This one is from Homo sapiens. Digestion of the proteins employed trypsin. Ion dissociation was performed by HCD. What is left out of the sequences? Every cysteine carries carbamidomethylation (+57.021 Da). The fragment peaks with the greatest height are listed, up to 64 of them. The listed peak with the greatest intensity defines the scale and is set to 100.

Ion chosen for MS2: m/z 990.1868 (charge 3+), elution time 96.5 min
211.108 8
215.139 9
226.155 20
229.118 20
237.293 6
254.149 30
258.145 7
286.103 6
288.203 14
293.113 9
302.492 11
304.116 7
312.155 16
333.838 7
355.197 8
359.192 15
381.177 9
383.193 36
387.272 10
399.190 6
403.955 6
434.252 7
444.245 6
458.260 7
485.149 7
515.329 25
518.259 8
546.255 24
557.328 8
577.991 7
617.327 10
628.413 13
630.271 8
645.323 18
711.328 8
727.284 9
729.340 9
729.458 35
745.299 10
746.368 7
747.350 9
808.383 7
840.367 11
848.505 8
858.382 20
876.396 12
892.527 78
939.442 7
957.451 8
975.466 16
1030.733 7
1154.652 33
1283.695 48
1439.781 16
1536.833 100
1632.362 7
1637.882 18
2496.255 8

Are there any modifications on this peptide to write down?
No modification to report.

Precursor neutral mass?
Result 2967.539 Da; calc: (m/z − 1.00728) × 3.

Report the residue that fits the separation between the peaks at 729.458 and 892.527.
The gap equals 163.069 and corresponds to tyrosine (Y), which has a residue mass of 163.063.

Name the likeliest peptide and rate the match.
EVTSDSGSIVVSGLTPGVEYVYTIQVLR, firm

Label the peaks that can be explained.
288.20 = y2 | 387.27 = y3 | 515.33 = y4 | 628.41 = y5 | 729.46 = y6 | 892.53 = y7 | 1154.65 = y9 | 1283.70 = y10 | 1439.78 = y12 | 1536.83 = y13 | 1637.88 = y14 | 229.12 = b2 | 876.40 = b9 | 975.47 = b10 | 211.11 = b2-H2O | 312.16 = b3-H2O | 399.19 = b4-H2O | 745.30 = b8-H2O | 858.38 = b9-H2O | 957.45 = b10-H2O | 215.14 = LT internal | 254.15 = PGV internal | 258.15 = GSI internal | 286.10 = TSD-H2O internal | 293.11 = EY internal | 304.12 = TSD internal | 355.20 = TPGV internal | 359.19 = SGLT internal | 383.19 = PGVE internal | 546.26 = PGVEY internal | 645.32 = PGVEYV internal